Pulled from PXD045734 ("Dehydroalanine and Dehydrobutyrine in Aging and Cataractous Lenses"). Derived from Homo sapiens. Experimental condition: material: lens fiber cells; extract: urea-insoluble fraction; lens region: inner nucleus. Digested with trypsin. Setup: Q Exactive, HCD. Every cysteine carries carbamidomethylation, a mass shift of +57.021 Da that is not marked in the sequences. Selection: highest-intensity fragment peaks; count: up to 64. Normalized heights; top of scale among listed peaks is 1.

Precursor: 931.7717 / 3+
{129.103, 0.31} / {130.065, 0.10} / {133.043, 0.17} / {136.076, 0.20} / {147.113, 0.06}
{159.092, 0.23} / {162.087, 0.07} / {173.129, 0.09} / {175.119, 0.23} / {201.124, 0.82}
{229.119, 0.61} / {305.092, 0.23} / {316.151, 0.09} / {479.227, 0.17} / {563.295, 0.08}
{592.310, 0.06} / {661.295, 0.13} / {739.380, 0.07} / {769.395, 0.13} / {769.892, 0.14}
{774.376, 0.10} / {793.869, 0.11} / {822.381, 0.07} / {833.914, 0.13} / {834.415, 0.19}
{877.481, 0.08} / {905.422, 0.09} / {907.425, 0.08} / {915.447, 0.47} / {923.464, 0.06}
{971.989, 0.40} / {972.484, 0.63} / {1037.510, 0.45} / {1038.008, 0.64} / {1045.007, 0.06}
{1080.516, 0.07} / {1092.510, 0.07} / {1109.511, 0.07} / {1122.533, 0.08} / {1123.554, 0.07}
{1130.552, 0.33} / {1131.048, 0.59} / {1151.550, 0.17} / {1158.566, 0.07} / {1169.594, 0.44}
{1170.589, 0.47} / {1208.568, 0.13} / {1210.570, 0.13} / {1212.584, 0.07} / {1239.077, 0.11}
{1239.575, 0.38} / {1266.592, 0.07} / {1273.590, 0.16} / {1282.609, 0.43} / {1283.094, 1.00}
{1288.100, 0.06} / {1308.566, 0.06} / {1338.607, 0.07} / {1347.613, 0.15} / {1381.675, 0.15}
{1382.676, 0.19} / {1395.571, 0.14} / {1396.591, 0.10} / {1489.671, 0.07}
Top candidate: HTGPGILSMAN(+0.98)AGPNTN(+0.98)GSQFFICTAK
Confidence: moderate
Observed mass: 2792.293 Da
Ion assignments:
y1+: 147.113
y4+: 479.227
y5+: 592.310
y6+: 739.380
y10+: 1158.566
y11+: 1273.590
b6+: 563.295
b11+: 1080.516
b12+: 1151.550
b13+: 1208.568
y1-H2O+: 129.103
y2-NH3+: 201.124
b22-H2O++: 1092.510
a12+: 1123.554
C(cam) immonium: 133.043